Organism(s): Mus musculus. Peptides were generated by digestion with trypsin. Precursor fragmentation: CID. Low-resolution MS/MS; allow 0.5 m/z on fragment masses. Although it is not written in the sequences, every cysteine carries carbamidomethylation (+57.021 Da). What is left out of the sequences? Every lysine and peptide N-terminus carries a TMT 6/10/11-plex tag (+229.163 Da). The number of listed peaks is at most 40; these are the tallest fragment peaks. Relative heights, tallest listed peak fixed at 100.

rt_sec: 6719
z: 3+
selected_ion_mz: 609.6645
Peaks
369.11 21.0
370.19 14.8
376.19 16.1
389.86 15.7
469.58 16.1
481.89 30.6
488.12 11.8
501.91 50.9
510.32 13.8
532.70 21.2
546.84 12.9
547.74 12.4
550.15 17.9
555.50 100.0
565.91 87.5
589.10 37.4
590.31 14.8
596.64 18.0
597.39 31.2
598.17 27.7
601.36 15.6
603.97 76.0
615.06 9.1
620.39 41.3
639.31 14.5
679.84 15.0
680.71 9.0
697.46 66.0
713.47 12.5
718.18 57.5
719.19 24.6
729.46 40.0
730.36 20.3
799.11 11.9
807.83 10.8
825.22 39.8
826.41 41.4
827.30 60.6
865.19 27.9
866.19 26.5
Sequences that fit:
* VFLEFHQFFLDR - secure, 99%
Elemental formula: C87[13C]4H128N19[15N]O20
Calculated mass: 1825.9718 Da
Share of listed intensity explained: 52%
Cleavages seen: 7 of 11
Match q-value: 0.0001
Taxon: Mus musculus
Neutral mass: 1825.972 Da
Order taken from the database: V1-L3, F9-D11
Identified fragments:
  550.15 y4
  697.46 y5
  825.22 y6
  481.89 y7^2
  555.50 y8^2
  589.10 b3
  718.18 b4
  865.19 b5
  501.91 b6^2
  565.91 b7^2
  639.31 b8^2
  827.30 b11^2
  719.19 b4 iso1